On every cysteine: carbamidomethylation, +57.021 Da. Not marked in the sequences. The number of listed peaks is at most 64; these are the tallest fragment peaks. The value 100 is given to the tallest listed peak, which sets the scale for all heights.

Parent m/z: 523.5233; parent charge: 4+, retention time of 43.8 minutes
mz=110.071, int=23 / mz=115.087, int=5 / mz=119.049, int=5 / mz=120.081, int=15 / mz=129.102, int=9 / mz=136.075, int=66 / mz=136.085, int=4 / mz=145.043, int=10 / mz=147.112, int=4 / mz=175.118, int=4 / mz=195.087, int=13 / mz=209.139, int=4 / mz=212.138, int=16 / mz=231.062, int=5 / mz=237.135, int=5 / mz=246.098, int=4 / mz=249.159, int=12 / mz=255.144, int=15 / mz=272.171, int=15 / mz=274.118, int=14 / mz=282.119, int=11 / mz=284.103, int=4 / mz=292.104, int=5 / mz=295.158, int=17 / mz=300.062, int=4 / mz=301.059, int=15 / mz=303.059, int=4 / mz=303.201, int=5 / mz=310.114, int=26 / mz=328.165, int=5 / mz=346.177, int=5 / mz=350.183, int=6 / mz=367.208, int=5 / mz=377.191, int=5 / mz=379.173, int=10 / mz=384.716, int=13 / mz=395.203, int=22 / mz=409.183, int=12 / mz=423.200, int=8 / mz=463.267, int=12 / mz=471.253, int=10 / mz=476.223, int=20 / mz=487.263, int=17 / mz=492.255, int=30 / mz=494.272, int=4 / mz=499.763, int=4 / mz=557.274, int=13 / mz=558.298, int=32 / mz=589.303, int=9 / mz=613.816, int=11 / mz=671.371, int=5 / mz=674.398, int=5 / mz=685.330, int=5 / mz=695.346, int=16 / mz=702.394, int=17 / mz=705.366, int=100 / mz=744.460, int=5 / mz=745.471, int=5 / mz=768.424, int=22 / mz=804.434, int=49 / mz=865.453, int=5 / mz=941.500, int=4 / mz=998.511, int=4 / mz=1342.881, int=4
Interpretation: GSHLPPLYLDGHVFASQPR
Reliability: 0.98
Runners-up: -
Formula: C96H143N27O26
Error: -2.7 ppm
Bond coverage: 15 of 18
Measured neutral mass: 2090.064 Da
Residues whose order the peaks leave open: G1-H3, S16-Q17
Assigned peaks: 175.118 y1+; 272.171 y2+; 487.263 y4+; 558.298 y5+; 705.366 y6+; 804.434 y7+; 941.500 y8+; 471.253 y8++; 998.511 y9+; 499.763 y9++; 557.274 y10++; 613.816 y11++; 695.346 y12++; 282.119 b3+; 395.203 b4+; 492.255 b5+; 589.303 b6+; 295.158 b6++; 702.394 b7+; 865.453 b8+; 255.144 y2-NH3+; 377.191 b4-H2O+; 367.208 a4+; 674.398 a7+; 195.087 int. GH; 209.139 int. HV-CO; 237.135 int. HV; 310.114 int. DGH; 409.183 int. DGHV; 423.200 int. LDGH; 110.071 Imm-H; 120.081 Imm-F; 136.075 Imm-Y

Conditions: Species of origin: Homo sapiens. Fragmentation: HCD.